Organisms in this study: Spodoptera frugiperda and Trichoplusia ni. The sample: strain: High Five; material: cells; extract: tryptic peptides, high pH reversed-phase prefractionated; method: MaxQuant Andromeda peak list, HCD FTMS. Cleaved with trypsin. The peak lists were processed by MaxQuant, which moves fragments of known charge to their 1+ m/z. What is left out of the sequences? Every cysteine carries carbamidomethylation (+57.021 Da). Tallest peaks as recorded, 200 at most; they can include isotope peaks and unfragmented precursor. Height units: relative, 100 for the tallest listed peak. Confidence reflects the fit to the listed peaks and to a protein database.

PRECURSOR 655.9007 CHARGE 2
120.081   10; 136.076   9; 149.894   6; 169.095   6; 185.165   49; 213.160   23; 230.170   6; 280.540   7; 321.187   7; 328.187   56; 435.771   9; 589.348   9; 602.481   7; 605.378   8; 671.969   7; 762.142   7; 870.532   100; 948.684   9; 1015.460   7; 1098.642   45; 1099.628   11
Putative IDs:
  IVDLPAIIESLK (90%)
Modified residues: none
Calculated monoisotopic mass: 1309.7857 Da
Error: +0.9 ppm
Matched intensity: 71%
Cleavages seen: 3 of 11
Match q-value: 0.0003
From protein: Transcription initiation factor TFIID subunit 7-like (LOC113504832, A0A7E5WQR1)
Organism: Trichoplusia ni
Precursor neutral mass: 1309.787 Da
Order taken from the database: I1-V2, P5-K12
Fragment assignments:
- 870.532: y8
- 328.187: b3
- 185.165: a2
- 1098.642: y10
- 213.160: b2
- 435.771: y8^2